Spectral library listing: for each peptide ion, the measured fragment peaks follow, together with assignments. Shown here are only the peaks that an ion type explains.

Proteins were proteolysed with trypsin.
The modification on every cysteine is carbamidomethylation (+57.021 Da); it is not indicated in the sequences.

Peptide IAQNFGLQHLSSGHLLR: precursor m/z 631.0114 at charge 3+
175.1190 10 y1
185.1274 30 b2
401.2826 10 y3
569.6432 30 y15^3
732.8998 60 y13^2
769.4272 79 y7
789.9311 39 y14^2
853.9638 69 y15^2
882.5135 100 y8
1019.5765 69 y9
1147.6163 50 y10
1317.7552 50 y12
1578.8459 11 y14
1688.9171 50 y15-18
Conf.: confident, 99%